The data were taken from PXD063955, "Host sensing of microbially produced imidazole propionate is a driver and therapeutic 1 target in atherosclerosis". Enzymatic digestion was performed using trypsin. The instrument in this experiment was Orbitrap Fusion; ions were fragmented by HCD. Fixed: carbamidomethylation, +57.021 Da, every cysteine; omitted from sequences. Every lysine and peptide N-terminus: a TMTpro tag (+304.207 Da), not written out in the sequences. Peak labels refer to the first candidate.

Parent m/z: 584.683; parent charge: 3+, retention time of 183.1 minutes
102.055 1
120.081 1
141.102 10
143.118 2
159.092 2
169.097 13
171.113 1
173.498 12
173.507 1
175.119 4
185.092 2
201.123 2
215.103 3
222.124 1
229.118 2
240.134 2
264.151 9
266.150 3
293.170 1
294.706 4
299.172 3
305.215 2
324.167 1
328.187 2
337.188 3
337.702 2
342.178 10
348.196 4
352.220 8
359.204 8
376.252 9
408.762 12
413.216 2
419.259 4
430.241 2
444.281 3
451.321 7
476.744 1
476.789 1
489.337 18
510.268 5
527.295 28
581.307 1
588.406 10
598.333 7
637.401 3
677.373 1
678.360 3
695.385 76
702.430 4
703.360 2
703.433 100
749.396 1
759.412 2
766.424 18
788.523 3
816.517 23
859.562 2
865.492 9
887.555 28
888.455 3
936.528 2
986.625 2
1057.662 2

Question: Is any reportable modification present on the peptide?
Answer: No modifications to list.

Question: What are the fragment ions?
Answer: 703.433 -> b4 | 695.385 -> y7 | 527.295 -> y5 | 887.555 -> b6 | 816.517 -> b5 | 766.424 -> y8 | 489.337 -> b2 | 169.097 -> internal AP | 588.406 -> b3 | 342.178 -> y3-NH3 | 141.102 -> internal AP-CO | 264.151 -> y5(2+) | 865.492 -> y9 | 376.252 -> b1 | 359.204 -> y3 | 598.333 -> y6 | 510.268 -> y5-NH3 | 348.196 -> y7(2+) | 175.119 -> y1 | 215.103 -> internal VD | 337.188 -> internal APAP | 266.150 -> internal PAP | 788.523 -> a5 | 678.360 -> y7-NH3 | 430.241 -> y4 | 240.134 -> internal APA | 305.215 -> intact tag | 936.528 -> y10 | 413.216 -> y4-NH3 | 185.092 -> internal PS | 143.118 -> internal AV-CO | 201.123 -> internal DL-CO | 986.625 -> b7 | 859.562 -> a6 | 229.118 -> internal DL | 1057.662 -> b8 | 328.187 -> internal LVD | 749.396 -> y8-NH3 | 581.307 -> y6-NH3 | 171.113 -> internal AV | 677.373 -> y7-H2O

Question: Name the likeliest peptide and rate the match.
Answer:
- ALVDLAVAPAPAPSR	firm, 99%

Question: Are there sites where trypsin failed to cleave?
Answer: No missed cleavages.